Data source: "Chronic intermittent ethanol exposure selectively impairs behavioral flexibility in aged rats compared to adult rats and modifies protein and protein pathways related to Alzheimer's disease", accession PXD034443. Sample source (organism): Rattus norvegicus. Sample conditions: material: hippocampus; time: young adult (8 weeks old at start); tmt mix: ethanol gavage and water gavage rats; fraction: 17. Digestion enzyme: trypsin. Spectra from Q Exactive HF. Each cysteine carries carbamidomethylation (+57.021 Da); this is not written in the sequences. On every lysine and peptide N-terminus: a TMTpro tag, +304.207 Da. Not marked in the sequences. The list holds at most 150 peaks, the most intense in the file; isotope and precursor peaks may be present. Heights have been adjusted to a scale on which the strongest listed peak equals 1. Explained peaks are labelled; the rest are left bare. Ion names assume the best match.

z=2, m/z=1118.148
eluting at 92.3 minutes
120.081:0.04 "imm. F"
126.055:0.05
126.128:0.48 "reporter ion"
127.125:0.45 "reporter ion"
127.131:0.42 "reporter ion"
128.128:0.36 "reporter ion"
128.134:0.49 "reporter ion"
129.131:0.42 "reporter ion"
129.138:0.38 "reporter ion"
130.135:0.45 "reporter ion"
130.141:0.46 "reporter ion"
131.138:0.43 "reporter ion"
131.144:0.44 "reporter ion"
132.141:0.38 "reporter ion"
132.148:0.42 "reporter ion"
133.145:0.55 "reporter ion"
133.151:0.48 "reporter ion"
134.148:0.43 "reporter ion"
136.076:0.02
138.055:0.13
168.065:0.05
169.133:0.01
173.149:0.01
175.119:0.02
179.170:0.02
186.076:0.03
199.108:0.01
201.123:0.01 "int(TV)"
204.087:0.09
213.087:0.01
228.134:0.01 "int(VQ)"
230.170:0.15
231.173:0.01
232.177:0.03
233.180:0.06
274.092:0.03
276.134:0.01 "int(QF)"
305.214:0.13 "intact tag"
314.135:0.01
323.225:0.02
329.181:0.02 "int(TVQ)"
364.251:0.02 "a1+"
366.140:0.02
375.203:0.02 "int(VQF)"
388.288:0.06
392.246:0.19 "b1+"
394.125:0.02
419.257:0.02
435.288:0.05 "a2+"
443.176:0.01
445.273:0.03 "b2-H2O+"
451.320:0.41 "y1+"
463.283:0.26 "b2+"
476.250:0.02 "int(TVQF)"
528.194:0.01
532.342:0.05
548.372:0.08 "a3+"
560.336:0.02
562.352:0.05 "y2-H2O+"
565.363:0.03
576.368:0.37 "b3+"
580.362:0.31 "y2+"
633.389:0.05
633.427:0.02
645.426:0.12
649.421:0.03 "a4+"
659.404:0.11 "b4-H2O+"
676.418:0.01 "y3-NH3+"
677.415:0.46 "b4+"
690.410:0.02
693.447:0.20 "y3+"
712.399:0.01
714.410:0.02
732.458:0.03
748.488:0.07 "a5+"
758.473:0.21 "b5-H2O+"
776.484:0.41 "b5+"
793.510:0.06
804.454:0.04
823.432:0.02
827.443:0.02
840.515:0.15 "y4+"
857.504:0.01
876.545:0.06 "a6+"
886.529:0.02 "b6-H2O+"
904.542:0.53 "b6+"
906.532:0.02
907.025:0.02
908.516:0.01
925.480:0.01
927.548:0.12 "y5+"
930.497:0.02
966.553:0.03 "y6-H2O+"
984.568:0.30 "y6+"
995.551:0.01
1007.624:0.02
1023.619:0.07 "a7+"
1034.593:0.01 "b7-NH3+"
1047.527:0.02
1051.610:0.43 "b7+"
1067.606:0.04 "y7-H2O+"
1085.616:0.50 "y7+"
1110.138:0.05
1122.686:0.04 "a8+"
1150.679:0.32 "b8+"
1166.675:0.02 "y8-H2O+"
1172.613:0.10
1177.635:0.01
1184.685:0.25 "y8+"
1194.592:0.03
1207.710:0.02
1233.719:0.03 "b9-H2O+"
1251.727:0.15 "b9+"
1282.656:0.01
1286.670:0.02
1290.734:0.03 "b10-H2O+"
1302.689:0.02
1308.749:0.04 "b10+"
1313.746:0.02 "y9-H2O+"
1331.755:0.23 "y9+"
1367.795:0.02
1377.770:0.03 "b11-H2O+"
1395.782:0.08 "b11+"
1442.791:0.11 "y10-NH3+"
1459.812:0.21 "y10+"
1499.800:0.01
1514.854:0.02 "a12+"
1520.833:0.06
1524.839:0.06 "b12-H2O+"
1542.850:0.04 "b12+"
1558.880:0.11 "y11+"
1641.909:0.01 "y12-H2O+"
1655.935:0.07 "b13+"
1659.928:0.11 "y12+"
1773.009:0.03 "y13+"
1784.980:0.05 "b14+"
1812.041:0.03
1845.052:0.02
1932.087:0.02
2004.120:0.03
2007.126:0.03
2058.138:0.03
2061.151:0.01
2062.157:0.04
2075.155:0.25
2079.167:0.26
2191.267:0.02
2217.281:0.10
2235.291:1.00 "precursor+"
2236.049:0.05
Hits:
1. SALTVQFVTGSFIEK [0.99]
PTMs: only the fixed ones
Calculated monoisotopic mass: 2234.2808 Da
Intensity explained: 85%
Cleavages seen: 14 of 14
From protein: Ras-related protein Rap-2b (Rap2b, P61227)
Taxon: Rattus norvegicus
Order taken from the database: none